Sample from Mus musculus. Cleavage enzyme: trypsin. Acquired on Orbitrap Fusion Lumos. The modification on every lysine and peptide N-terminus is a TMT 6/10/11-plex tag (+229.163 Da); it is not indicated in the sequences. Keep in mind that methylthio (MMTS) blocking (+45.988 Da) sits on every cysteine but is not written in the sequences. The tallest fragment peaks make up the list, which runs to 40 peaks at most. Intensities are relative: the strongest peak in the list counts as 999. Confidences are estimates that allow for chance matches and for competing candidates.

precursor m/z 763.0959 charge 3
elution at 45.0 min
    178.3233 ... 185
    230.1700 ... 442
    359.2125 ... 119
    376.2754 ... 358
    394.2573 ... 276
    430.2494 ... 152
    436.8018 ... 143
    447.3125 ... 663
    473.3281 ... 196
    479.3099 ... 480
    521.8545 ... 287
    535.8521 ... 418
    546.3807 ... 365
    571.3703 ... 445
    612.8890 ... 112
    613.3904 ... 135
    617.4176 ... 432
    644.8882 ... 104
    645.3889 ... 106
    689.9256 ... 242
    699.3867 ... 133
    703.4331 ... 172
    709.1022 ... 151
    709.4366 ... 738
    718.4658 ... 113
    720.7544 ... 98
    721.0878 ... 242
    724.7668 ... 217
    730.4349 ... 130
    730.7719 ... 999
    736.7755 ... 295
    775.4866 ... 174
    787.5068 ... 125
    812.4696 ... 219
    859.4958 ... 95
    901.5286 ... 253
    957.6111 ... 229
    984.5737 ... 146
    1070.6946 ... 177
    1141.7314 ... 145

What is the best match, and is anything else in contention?
KAEIGIAM[Oxidation]GS[Phospho]GTAVAK - high

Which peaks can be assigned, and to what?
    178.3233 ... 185 ?
    230.1700 ... 442 tag ion
    359.2125 ... 119 ?
    376.2754 ... 358 y1
    394.2573 ... 276 b3^2
    430.2494 ... 152 ?
    436.8018 ... 143 ?
    447.3125 ... 663 y2
    473.3281 ... 196 ?
    479.3099 ... 480 b5^2
    521.8545 ... 287 ?
    535.8521 ... 418 b6^2
    546.3807 ... 365 y3
    571.3703 ... 445 b7^2
    612.8890 ... 112 ?
    613.3904 ... 135 ?
    617.4176 ... 432 y4
    644.8882 ... 104 b8^2
    645.3889 ... 106 b8^2 isotope
    689.9256 ... 242 ?
    699.3867 ... 133 ?
    703.4331 ... 172 ?
    709.1022 ... 151 ?
    709.4366 ... 738 ?
    718.4658 ... 113 y5
    720.7544 ... 98 ?
    721.0878 ... 242 ?
    724.7668 ... 217 ?
    730.4349 ... 130 p-H3PO4^3
    730.7719 ... 999 ?
    736.7755 ... 295 ?
    775.4866 ... 174 y6
    787.5068 ... 125 b3
    812.4696 ... 219 ?
    859.4958 ... 95 ?
    901.5286 ... 253 y8-H3PO4
    957.6111 ... 229 b5
    984.5737 ... 146 ?
    1070.6946 ... 177 b6
    1141.7314 ... 145 b7

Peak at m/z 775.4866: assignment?
You are looking at y6 at m/z 775.4866, which corresponds to the last 6 residues (GTAVAK), charge 1+.

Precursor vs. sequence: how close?
Theoretical m/z 763.0948; mass error +1.4 ppm.